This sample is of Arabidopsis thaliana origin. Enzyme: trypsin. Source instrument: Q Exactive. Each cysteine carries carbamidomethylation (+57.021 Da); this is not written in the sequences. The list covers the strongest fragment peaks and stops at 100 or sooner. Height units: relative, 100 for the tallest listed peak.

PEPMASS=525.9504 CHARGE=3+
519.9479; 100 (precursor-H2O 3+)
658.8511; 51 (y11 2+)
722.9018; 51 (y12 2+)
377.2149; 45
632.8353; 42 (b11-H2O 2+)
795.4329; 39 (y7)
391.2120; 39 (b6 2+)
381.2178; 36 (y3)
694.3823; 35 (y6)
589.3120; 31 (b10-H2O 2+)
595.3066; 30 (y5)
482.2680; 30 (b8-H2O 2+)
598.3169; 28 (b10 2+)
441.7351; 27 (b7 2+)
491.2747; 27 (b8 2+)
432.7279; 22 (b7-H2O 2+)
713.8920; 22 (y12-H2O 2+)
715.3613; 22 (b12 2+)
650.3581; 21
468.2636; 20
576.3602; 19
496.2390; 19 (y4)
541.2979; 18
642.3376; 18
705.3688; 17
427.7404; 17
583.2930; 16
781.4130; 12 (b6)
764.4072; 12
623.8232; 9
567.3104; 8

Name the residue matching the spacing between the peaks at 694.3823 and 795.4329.
The gap equals 101.0506 and corresponds to threonine (T), which has a residue mass of 101.0477.

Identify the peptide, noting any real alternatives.
MKDRLHTVVDSFK
Confidence in the match: 0.99

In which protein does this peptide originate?
PsbP-like protein 1, chloroplastic (PPL1, P82538), residues 215 to 227.